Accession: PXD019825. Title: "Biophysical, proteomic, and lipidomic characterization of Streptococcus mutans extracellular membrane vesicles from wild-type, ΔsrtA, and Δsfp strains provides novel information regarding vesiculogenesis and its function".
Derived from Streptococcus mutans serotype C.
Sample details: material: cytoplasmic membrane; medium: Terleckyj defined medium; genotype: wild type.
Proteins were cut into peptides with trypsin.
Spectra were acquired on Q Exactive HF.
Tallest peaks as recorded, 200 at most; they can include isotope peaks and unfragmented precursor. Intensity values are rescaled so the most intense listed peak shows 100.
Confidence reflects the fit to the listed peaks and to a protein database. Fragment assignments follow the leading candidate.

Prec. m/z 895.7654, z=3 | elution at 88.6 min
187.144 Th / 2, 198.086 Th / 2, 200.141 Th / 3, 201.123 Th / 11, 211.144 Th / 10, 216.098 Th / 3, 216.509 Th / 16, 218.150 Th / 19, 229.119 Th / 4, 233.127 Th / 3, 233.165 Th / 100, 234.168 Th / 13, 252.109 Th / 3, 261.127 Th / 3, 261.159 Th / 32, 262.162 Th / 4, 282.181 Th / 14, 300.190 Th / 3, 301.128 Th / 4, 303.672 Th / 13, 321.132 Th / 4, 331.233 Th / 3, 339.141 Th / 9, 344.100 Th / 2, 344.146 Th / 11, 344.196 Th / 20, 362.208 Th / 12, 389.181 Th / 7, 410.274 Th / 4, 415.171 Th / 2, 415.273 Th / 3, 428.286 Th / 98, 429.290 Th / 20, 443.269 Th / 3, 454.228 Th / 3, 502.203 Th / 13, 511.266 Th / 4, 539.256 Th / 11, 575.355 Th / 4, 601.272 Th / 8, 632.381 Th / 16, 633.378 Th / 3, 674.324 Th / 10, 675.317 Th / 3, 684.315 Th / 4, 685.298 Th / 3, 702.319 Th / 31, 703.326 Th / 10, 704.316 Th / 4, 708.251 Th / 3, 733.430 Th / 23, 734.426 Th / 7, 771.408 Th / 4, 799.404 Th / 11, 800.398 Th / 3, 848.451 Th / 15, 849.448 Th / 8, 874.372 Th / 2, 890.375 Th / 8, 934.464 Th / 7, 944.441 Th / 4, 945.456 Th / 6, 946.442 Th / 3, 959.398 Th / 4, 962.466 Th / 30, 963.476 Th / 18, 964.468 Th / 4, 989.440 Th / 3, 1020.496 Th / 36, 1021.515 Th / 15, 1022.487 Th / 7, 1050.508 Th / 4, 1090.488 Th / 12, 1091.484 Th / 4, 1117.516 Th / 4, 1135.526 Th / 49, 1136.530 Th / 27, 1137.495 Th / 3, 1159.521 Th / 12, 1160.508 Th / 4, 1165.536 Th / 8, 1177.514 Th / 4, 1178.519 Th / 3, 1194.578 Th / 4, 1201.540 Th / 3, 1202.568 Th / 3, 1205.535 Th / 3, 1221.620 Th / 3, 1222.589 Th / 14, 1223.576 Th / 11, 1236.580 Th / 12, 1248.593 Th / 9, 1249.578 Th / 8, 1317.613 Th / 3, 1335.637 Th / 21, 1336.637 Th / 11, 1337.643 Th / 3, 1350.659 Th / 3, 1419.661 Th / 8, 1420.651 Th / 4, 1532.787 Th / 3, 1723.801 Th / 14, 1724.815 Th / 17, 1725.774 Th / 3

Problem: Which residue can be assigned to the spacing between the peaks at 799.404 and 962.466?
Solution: The step is 163.062; tyrosine (Y) has residue mass 163.063 and matches it.

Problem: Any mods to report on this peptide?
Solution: Negative.

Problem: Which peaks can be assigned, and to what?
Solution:
218.150	y(2)
331.233	y(3)
428.286	y(4)
575.355	y(5)
632.381	y(6)
733.430	y(7)
848.451	y(8)
1020.496	y(10)
1135.526	y(11)
1248.593	y(12)
1335.637	y(13)
1723.801	y(16)
261.159	b(2)
362.208	b(3)
799.404	b(7)
962.466	b(8)
1222.589	b(10)
1350.659	b(11)
200.141	y(2)-H2O
201.123	y(2)-NH3
410.274	y(4)-H2O
946.442	y(9)-NH3
1117.516	y(11)-H2O
1317.613	y(13)-H2O
344.196	b(3)-H2O
443.269	b(4)-H2O
945.456	b(8)-NH3
1419.661	b(12)-H2O
233.165	a(2)
198.086	internal QS-H2O
211.144	internal PL
216.098	internal QS
229.119	internal LD
252.109	internal NH
282.181	internal PLA
301.128	internal HY
321.132	internal SNH-H2O
339.141	internal SNH
389.181	internal PYQ
415.171	internal NHY
502.203	internal SNHY
234.168	a(2)+i
262.162	b(2)+i
429.290	y(4)+i
734.426	y(7)+i
849.448	y(8)+i
963.476	b(8)+i
1136.530	y(11)+i
1336.637	y(13)+i
1337.643	y(13)+2i
1724.815	y(16)+i

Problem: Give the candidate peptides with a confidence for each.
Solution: FITVSNHYPYQSLDGDDTGFPLAK
Posterior probability: 99%

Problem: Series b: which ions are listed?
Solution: b2, b3, b7, b8, b10 and b11.

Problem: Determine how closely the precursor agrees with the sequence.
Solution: From the calculated m/z, 895.7659, an error of -0.5 ppm follows.

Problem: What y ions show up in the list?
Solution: y2, y3, y4, y5, y6, y7, y8, y10, y11, y12, y13 and y16.